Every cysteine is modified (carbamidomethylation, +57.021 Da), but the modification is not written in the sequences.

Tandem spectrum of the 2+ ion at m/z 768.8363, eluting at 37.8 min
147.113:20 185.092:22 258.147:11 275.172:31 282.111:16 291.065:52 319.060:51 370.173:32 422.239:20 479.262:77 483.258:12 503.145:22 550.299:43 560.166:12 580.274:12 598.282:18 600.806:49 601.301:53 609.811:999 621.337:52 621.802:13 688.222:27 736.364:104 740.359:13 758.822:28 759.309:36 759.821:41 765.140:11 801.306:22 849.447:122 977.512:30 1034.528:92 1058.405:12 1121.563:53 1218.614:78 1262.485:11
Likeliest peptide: [+43.0058]-DCPSGQLDAAGFQK, probability 90%
Monoisotopic mass: 1535.6675 Da
Matched intensity: 84%
Backbone bonds with an ion: 12 of 13
Protein match: Neuronal calcium sensor 1 (NCS1, P62166)
Species: Homo sapiens
Peak assignments: 609.811 y12++, 849.447 y8+, 736.364 y7+, 1034.528 y10+, 1218.614 y12+, 479.262 y4+, 1121.563 y11+, 601.301 y12-NH3++, 621.337 y6+, 600.806 y12-H2O++, 550.299 y5+, 370.173 int. PSGQ, 275.172 y2+, 977.512 y9+, 185.092 int. PS, 147.113 y1+, 422.239 y3+, 598.282 int. PSGQLD, 483.258 int. PSGQL, 258.147 y2-NH3+

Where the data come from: This one is from Homo sapiens. For digestion, trypsin was used. Peptide fragmentation: HCD.